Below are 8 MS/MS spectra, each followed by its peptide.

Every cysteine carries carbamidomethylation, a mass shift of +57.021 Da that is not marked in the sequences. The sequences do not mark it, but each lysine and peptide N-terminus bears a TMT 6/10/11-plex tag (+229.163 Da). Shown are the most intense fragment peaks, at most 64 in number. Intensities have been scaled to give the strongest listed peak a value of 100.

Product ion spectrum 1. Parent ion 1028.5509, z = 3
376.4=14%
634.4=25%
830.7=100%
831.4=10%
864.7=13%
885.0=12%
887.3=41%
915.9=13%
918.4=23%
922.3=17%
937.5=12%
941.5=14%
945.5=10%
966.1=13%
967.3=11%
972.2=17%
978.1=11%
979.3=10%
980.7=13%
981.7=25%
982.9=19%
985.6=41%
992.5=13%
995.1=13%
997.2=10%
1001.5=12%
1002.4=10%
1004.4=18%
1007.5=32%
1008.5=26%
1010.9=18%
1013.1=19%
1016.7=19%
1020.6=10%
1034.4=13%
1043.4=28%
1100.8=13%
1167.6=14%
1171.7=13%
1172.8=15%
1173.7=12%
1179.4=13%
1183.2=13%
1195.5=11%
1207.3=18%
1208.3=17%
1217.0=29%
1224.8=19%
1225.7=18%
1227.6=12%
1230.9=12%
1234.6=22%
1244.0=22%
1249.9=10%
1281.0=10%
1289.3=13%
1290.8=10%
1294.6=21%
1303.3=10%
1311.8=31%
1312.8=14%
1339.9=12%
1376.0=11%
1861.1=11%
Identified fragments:
y_1: 376.4
y_3: 634.4
y_6: 981.7
y_8: 1167.6
y_9: 1224.8
y_10: 1311.8
y_17++: 992.5
b_8: 1100.8
b_9: 1171.7
b_14++: 830.7
b_15++: 887.3
b_19-H2O++: 1043.4
b_22-H2O++: 1217.0
y_10 iso1: 1312.8
ID: IVCSGLLQASSSNLISGSVM[Oxidation]SIEEK
Estimated confidence: good, 90%
Lower-ranked matches: nothing close
Monoisotopic mass: 3082.6296 Da; Precursor error: +0.4 ppm; Matched intensity: 33%; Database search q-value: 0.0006; Source protein: Prenylcysteine oxidase 1 (Pcyox1, Q9CQF9); Taxon: Mus musculus

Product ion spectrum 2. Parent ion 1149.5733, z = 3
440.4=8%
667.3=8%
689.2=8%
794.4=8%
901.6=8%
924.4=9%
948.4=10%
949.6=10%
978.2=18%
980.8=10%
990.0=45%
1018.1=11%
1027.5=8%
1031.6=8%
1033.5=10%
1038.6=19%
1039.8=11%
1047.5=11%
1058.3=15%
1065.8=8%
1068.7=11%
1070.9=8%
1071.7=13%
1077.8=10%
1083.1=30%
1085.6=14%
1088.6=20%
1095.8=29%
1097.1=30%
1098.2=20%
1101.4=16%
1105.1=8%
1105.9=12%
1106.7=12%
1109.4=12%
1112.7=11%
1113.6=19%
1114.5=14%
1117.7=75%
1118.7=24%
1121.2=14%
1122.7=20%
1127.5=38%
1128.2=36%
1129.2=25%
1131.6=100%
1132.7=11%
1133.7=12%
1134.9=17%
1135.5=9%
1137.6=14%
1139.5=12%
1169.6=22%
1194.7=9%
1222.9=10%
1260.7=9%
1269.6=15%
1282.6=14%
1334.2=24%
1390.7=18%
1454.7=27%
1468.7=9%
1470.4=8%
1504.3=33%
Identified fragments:
y_4: 440.4
y_6: 667.3
y_9: 1038.6
y_10: 1169.6
y_11: 1282.6
y_12: 1468.7
b_5: 1031.6
b_8++: 689.2
b_13++: 990.0
b_14++: 1083.1
b_15++: 1139.5
b_17++: 1269.6
b_18++: 1334.2
b_19++: 1390.7
b_20++: 1454.7
b_21++: 1504.3
b_17-H2O++: 1260.7
ID: VSKEEETDENETEWLMEEIQVPAPR
Estimated confidence: good, 90%
Lower-ranked matches: nothing close
Monoisotopic mass: 3445.6965 Da; Precursor error: +0.5 ppm; Matched intensity: 27%; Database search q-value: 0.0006; Source protein: Cation-independent mannose-6-phosphate receptor (Igf2r, Q07113); Taxon: Mus musculus

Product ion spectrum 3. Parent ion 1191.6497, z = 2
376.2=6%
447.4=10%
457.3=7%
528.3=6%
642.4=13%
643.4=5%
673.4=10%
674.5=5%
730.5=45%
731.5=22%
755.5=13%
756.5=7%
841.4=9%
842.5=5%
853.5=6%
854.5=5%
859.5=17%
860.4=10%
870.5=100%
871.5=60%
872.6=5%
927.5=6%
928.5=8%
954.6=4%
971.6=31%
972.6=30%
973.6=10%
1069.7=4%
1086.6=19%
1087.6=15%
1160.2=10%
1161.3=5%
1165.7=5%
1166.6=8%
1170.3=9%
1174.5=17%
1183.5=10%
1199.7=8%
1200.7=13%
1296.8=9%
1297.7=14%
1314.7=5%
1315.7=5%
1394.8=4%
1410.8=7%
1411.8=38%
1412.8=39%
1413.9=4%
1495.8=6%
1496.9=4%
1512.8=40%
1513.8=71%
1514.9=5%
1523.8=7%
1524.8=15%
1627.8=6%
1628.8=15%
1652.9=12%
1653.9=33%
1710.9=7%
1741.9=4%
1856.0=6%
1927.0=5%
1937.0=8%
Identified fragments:
y_1: 376.2
y_2: 447.4
y_4: 673.4
y_5: 730.5
y_6: 859.5
y_7: 972.6
y_8: 1086.6
y_9: 1199.7
y_10: 1314.7
y_11: 1411.8
y_12: 1512.8
y_13: 1627.8
b_2: 457.3
b_3: 528.3
b_4: 642.4
b_5: 755.5
b_6: 870.5
b_7: 971.6
b_10: 1296.8
b_11: 1410.8
b_12: 1523.8
b_13: 1652.9
y_6-H2O: 841.4
y_8-NH3: 1069.7
y_10-NH3: 1297.7
y_11-NH3: 1394.8
b_6-NH3: 853.5
b_9-H2O: 1165.7
b_9-NH3: 1166.6
b_4 iso1: 643.4
y_4 iso1: 674.5
y_5 iso1: 731.5
b_5 iso1: 756.5
b_6-NH3 iso1: 854.5
y_6 iso1: 860.4
b_6 iso1: 871.5
y_7 iso1: 973.6
y_8 iso1: 1087.6
y_11 iso1: 1412.8
ID: VQANLDTPDINIEGPEAK
Estimated confidence: firm, 99%
Lower-ranked matches: nothing close
Monoisotopic mass: 2381.2844 Da; Precursor error: +0.2 ppm; Matched intensity: 70%; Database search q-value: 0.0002; Source protein: AHNAK nucleoprotein (Ahnak, E9Q616); Taxon: Mus musculus

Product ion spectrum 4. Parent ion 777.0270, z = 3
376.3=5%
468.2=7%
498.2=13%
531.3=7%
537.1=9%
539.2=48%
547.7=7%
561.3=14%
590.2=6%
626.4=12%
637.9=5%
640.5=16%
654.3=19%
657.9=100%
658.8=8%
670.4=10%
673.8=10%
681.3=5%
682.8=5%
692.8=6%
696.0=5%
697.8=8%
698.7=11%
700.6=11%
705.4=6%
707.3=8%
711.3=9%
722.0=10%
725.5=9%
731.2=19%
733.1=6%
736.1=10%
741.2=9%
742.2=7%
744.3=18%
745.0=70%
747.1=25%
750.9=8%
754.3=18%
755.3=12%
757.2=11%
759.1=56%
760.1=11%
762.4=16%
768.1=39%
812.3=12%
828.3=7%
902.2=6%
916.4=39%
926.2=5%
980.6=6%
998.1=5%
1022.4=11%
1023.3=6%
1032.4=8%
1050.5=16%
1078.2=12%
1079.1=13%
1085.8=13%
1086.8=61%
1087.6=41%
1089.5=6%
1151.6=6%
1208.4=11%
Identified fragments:
y_3: 498.2
y_7: 1022.4
y_8: 1151.6
y_9: 1208.4
y_11++: 812.3
b_4: 707.3
b_8++: 654.3
b_9++: 736.1
b_12++: 916.4
b_14++: 1078.2
b_6++ or b_3-NH3: 561.3
y_7 iso1: 1023.3
ID: SCTEGKGEYTMEYCR
Estimated confidence: good, 90%
Lower-ranked matches: nothing close
Monoisotopic mass: 2328.0590 Da; Precursor error: +0.1 ppm; Matched intensity: 16%; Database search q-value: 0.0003; Source protein: Elongation factor G, mitochondrial (Gfm1, Q8K0D5); Taxon: Mus musculus

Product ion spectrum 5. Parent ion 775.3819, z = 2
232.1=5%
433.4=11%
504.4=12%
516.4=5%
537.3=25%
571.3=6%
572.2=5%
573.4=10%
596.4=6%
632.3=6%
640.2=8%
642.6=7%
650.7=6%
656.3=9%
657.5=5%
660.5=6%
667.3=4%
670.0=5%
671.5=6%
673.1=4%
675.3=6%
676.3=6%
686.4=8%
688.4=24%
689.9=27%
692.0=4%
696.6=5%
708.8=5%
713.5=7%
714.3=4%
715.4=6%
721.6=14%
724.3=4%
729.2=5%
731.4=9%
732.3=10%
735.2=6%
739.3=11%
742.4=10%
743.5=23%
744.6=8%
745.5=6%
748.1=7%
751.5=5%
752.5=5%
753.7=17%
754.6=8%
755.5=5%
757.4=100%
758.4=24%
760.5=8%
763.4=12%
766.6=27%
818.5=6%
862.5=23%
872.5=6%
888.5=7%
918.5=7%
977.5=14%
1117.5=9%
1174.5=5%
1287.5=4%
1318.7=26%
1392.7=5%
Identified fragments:
y_2: 232.1
y_8: 862.5
y_9: 977.5
b_3: 573.4
b_4: 688.4
b_10: 1318.7
y_6-H2O: 656.3
a_4: 660.5
precursor-H2O++: 766.6
y_6-H2O iso1: 657.5
ID: DLDDTSVVEDGR
Estimated confidence: good, 90%
Lower-ranked matches: nothing close
Monoisotopic mass: 1548.7470 Da; Precursor error: +1.4 ppm; Matched intensity: 22%; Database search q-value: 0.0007; Source protein: Plexin-D1 (Plxnd1, Q3UH93); Taxon: Mus musculus

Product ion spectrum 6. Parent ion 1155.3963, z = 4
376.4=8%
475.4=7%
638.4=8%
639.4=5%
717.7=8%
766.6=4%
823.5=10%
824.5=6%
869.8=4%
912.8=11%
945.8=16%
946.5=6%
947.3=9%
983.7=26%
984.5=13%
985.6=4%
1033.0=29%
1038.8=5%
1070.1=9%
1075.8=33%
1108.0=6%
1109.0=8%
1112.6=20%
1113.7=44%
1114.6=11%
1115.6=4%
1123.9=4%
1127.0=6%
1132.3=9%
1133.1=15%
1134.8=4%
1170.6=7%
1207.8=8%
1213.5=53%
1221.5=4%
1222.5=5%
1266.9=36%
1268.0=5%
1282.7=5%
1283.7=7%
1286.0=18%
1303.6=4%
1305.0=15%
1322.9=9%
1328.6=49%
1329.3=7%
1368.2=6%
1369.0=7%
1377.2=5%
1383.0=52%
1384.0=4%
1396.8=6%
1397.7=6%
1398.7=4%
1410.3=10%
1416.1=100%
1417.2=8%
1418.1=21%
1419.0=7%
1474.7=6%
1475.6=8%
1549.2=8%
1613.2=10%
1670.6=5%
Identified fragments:
y_1: 376.4
y_2: 475.4
y_3: 638.4
y_5: 766.6
y_6: 823.5
y_7: 983.7
y_8: 1112.6
y_10: 1282.7
y_11: 1396.8
b_8++: 717.7
b_16++: 1303.6
b_23+++: 1132.3
y_6 iso1: 824.5
y_7 iso1: 984.5
y_11 iso1: 1397.7
ID: LNKPFLFDTKPLIVQYEVNFQNGIECGGAYVK
Estimated confidence: firm, 99%
Lower-ranked matches: nothing close
Monoisotopic mass: 4617.5481 Da; Precursor error: +1.7 ppm; Matched intensity: 16%; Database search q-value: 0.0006; Source protein: Calnexin (Canx, P35564); Taxon: Mus musculus

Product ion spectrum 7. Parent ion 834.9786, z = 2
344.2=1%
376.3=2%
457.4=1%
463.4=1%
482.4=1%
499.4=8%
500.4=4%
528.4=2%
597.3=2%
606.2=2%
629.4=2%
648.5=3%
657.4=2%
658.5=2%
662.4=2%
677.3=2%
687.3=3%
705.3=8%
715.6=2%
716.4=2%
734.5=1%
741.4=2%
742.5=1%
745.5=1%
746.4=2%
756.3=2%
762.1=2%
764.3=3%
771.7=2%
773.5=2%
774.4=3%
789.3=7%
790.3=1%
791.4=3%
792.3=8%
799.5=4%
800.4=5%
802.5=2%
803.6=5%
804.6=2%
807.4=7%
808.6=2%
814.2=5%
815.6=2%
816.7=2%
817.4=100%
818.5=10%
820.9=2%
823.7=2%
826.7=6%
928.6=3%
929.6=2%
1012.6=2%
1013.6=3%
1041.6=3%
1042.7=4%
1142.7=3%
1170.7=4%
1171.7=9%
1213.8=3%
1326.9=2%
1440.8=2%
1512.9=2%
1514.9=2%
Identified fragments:
y_4: 499.4
y_9: 1012.6
b_4: 657.4
b_6: 815.6
b_7: 928.6
b_8: 1041.6
b_9: 1170.7
a_5: 716.4
a_8: 1013.6
a_9: 1142.7
ID: NLAESALLEPQVR
Estimated confidence: good, 90%
Lower-ranked matches: nothing close
Monoisotopic mass: 1667.9409 Da; Precursor error: +1.0 ppm; Matched intensity: 11%; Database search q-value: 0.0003; Source protein: Transmembrane protein 268 (Tmem268, Q8R239); Taxon: Mus musculus

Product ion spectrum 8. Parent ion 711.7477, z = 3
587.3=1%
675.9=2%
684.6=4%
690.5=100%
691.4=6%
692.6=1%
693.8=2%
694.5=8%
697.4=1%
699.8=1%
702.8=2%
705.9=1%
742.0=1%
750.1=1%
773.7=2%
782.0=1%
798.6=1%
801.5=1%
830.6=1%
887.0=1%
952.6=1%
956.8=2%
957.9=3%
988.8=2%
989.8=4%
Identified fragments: none
ID: MLITIM[Oxidation]GTVKPNANR
Estimated confidence: good, 90%
Lower-ranked matches: nothing close
Monoisotopic mass: 2132.2215 Da; Precursor error: -0.1 ppm; Matched intensity: 0%; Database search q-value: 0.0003; Source protein: Galectin-3 (Lgals3, P16110); Taxon: Mus musculus

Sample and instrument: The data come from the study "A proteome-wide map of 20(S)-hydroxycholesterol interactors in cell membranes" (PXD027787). The sample was prepared from Mus musculus. A biotinylated, photoreactive chemoproteomics probe mimicking the osteogenic oxysterol 20(S)-hydroxycholesterol was used to map its protein interactors in membranes of living mouse fibroblasts. Probe pulldowns with competition by 20(S)-hydroxycholesterol and related sterols were quantified by TMT multiplexing or label-free analysis. Sample details: strain: NIH3T3; material: cell lysate; extract: biotinylated 20(S)-hydroxycholesterol probe pulldown; method: TMT6plex labelling, real-time search. Digestion of the proteins employed trypsin. Acquired with CID fragmentation. Low-resolution MS/MS; allow 0.5 m/z on fragment masses.